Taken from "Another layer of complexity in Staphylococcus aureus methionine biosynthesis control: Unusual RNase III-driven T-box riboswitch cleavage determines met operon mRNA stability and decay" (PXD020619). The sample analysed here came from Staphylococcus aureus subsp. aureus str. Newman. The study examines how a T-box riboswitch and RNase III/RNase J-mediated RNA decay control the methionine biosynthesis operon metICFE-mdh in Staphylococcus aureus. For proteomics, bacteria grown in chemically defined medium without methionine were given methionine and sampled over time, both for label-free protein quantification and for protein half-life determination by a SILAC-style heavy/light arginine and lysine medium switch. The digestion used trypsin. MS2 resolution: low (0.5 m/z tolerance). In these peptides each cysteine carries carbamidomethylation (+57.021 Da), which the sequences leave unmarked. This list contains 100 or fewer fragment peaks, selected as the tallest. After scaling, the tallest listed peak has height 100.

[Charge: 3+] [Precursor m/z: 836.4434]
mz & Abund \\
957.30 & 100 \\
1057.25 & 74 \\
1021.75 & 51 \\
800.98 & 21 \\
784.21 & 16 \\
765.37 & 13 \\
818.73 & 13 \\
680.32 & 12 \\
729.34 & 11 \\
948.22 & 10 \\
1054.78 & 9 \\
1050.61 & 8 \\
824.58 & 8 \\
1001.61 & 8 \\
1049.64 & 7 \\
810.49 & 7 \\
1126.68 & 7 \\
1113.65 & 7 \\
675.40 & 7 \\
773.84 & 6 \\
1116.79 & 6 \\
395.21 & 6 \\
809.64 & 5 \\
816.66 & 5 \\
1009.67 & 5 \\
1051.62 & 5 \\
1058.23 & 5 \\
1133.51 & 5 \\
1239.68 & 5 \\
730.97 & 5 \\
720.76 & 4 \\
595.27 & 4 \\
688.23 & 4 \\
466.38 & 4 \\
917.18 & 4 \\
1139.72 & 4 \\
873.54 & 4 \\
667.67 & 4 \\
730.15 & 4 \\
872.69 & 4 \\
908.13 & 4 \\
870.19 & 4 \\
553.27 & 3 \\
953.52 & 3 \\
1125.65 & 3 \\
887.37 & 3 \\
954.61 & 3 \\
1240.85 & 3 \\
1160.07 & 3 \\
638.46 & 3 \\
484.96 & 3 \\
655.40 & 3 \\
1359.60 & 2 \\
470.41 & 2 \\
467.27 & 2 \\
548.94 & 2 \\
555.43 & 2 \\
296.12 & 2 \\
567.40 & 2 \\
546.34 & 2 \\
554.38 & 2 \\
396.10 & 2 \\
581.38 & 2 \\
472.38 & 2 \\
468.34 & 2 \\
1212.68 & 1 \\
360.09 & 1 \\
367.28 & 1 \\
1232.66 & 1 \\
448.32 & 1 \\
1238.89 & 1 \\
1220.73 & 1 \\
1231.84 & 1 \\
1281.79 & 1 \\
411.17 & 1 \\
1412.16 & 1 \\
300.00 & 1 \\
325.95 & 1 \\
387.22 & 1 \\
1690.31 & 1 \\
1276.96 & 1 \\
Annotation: 957.30 -> y18++; 1021.75 -> y19++; 1057.25 -> y20++; 296.12 -> b3+; 395.21 -> b4+; 466.38 -> b5+; 595.27 -> b6+; 948.22 -> y18-H2O++; 396.10 -> b4+ isotope
Sequence: [-17.0265]-QAIVAEPAGALSVSALENYKDHIK
Assignment confidence: very likely
PTMs: cyclisation to pyroglutamate on the N-terminus
Monoisotopic mass: 2506.3068 Da
Error: +0.6 ppm
Intensity explained: 45%
Bonds covered: 4 of 23
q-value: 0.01
Observed mass: 2506.308 Da
Residues whose order the peaks leave open: Q1-I3, P7-K24